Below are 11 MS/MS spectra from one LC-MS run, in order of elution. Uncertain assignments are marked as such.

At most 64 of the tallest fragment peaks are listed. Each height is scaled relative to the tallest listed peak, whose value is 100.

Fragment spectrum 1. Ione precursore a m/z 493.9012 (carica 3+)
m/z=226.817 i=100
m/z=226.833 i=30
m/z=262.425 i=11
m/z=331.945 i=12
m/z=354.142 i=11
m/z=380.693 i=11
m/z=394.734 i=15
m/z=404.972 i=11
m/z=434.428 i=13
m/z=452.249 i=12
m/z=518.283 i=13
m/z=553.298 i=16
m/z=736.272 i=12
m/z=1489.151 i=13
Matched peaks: no assignments
Leading candidate: not identified
Measured neutral mass: 1478.682 Da

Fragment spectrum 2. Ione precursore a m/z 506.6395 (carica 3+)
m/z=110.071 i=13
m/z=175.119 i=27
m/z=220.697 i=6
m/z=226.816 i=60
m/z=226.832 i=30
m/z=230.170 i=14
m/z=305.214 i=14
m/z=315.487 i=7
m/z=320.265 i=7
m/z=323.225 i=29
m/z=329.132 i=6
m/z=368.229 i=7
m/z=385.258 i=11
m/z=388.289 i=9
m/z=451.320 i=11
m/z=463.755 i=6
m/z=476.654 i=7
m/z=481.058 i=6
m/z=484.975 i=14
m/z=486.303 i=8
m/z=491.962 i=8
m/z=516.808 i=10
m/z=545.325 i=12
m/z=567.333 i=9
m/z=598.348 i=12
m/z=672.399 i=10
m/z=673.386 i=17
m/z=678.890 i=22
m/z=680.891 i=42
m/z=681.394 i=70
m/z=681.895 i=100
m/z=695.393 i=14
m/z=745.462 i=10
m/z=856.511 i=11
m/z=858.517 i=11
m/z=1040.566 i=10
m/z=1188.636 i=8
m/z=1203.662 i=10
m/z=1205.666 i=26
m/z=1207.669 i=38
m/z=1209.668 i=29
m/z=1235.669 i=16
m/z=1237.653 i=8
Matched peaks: no assignments
Leading candidate: unknown
Measured neutral mass: 1516.897 Da

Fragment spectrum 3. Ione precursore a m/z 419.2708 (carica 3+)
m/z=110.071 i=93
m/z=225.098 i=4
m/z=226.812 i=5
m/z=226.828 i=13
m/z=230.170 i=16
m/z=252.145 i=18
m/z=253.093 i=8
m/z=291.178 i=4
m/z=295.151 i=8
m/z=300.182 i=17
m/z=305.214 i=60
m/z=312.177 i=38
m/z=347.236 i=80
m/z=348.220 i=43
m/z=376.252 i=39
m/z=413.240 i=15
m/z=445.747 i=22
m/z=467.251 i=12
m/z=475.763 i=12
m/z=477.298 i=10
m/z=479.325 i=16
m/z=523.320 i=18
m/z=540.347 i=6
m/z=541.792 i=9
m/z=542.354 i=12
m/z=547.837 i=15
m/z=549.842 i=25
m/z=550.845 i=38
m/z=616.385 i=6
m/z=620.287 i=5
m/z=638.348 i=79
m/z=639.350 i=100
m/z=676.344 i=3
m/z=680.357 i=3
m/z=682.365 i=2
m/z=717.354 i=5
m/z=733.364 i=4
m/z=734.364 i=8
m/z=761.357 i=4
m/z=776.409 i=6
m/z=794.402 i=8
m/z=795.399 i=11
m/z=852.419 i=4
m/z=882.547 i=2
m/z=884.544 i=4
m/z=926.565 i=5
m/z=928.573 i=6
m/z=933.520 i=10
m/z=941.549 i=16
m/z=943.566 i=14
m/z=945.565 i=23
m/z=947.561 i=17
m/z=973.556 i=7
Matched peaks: no assignments
Leading candidate: none found
Measured neutral mass: 1254.791 Da

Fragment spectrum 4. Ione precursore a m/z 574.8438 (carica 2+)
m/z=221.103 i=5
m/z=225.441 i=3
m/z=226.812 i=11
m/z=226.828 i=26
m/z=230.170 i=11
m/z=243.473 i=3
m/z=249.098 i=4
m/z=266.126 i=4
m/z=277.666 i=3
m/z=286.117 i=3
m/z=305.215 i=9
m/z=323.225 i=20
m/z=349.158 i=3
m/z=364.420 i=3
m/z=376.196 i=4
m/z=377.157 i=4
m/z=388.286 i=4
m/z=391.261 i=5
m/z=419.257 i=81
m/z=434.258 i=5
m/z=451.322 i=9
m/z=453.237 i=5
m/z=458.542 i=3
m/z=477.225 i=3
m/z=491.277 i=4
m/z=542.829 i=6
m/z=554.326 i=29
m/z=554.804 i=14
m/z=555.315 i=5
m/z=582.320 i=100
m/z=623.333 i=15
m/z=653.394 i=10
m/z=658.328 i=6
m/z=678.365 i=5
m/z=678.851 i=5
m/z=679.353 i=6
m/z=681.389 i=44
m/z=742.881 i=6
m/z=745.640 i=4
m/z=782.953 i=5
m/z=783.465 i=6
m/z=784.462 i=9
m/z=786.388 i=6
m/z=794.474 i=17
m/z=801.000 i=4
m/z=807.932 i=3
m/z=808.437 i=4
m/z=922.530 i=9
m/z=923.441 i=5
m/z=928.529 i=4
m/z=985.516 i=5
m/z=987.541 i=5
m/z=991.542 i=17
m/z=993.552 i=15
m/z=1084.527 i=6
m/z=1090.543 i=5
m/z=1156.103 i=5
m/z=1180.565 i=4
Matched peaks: no assignments
Leading candidate: unknown
Measured neutral mass: 1147.673 Da

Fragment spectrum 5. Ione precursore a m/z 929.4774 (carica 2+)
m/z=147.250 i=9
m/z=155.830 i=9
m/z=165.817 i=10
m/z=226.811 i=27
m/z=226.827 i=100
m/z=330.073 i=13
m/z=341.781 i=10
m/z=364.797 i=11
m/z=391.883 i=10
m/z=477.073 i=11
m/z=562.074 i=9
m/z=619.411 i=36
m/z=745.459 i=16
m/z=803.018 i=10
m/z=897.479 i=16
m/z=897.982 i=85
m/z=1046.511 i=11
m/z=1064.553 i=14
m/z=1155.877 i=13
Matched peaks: no assignments
Leading candidate: none found
Measured neutral mass: 1856.940 Da

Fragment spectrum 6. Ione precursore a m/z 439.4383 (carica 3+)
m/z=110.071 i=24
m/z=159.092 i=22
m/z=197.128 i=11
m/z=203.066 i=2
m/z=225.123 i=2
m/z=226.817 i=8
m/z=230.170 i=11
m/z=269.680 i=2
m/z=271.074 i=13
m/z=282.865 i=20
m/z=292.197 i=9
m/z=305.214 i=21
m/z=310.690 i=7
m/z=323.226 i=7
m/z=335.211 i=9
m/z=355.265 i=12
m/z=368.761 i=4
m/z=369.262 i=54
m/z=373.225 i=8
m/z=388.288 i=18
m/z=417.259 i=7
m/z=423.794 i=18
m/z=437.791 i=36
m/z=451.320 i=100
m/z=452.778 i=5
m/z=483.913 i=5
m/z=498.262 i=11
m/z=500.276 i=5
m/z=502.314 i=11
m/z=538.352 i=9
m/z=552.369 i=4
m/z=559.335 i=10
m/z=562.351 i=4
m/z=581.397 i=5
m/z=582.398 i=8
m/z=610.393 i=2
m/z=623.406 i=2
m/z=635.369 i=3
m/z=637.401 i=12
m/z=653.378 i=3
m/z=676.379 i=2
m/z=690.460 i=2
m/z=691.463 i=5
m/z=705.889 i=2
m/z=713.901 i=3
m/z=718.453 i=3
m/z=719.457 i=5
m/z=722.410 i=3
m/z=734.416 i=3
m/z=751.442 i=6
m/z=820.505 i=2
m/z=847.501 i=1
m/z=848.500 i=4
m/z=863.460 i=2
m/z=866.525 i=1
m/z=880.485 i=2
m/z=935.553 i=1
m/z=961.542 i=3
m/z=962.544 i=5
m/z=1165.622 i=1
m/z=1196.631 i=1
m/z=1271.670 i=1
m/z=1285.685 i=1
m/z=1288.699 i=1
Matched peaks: no assignments
Leading candidate: none found
Measured neutral mass: 1315.293 Da

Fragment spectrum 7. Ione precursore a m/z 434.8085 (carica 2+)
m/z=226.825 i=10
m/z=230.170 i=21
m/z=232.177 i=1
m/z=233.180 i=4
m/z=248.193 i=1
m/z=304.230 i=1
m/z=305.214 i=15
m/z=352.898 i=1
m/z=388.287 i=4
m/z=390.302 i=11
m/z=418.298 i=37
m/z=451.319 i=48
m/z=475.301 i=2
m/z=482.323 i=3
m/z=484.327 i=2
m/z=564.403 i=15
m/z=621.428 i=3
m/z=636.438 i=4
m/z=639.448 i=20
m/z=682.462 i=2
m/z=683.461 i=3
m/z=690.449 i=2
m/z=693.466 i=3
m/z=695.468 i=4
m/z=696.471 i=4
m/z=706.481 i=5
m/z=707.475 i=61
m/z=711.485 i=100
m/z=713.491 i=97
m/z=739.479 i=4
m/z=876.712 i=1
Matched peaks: no assignments
Leading candidate: unknown
Measured neutral mass: 867.602 Da

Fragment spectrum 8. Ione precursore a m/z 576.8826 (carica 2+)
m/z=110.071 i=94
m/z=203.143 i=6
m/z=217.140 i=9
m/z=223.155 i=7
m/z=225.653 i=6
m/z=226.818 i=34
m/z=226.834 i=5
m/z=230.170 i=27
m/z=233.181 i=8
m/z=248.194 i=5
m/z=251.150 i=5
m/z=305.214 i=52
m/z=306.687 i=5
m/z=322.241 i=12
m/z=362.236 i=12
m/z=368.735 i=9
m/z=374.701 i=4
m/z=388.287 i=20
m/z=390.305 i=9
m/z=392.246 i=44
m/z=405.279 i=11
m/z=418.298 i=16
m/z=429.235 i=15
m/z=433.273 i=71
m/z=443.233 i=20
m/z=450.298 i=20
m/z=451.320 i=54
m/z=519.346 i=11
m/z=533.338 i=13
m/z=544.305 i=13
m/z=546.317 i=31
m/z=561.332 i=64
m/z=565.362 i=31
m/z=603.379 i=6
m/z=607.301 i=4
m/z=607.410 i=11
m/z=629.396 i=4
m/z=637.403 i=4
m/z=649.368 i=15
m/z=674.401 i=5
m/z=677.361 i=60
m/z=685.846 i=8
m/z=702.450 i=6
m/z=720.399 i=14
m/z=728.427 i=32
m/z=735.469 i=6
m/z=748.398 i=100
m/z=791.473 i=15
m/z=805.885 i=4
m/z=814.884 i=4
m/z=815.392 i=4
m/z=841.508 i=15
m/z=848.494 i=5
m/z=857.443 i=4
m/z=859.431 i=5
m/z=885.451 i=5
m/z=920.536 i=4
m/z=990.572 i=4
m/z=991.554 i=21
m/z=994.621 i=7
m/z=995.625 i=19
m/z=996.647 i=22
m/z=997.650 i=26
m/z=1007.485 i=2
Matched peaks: no assignments
Leading candidate: no reliable match
Measured neutral mass: 1151.751 Da
Part of the spectrum fits: [TMTpro]-SPGMAHLYNK[TMTpro] (3+), giving y1 451.320, b3 546.317, y2 565.362, b4 677.361, y3 728.427, b5 748.398, y4 841.508, b6 885.451

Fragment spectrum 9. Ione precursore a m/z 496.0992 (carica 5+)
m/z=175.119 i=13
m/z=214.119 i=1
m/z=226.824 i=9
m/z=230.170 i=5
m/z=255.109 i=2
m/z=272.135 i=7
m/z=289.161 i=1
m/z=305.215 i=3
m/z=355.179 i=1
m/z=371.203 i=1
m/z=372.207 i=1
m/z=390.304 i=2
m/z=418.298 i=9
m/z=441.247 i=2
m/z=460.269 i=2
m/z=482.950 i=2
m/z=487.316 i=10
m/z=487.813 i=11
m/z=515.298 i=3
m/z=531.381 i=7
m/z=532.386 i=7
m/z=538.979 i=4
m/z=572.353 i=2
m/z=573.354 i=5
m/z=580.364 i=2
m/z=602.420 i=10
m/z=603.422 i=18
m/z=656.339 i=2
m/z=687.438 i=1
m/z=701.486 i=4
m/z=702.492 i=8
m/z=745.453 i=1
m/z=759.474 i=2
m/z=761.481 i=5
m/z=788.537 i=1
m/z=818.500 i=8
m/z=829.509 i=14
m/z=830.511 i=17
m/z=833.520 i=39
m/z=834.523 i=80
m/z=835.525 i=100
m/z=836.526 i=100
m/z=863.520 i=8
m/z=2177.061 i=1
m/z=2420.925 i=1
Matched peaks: no assignments
Leading candidate: none found
Measured neutral mass: 2475.460 Da

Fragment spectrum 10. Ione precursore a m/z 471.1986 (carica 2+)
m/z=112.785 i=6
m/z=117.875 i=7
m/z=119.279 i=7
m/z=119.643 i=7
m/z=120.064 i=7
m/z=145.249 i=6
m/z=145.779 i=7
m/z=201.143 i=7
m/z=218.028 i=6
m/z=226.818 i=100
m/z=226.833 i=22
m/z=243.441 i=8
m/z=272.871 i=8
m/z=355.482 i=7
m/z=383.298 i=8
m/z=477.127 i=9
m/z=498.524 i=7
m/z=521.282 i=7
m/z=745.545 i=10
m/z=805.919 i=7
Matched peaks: no assignments
Leading candidate: none found
Measured neutral mass: 940.383 Da

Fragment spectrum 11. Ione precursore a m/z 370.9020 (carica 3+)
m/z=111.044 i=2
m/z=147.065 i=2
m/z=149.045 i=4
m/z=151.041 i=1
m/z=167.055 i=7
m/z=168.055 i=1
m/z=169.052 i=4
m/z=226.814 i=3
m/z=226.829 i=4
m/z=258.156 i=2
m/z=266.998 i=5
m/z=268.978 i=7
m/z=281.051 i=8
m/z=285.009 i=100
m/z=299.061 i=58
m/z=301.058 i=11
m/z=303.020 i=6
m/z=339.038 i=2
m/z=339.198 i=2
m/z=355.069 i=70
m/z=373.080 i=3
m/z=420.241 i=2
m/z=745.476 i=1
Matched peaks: no assignments
Leading candidate: unassigned
Measured neutral mass: 1109.684 Da

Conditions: Biological source: Bdellovibrio bacteriovorus HD100. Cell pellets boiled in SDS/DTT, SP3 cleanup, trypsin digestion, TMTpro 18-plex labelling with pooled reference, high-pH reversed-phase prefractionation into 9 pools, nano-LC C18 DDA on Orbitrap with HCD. The sample: strain: HD100 and K-12 MG1655; material: cell pellet; genotype: wild type; medium: Ca/HEPES buffer. The digest was prepared with trypsin. The mass spectrometer used for acquisition was Orbitrap Fusion Lumos.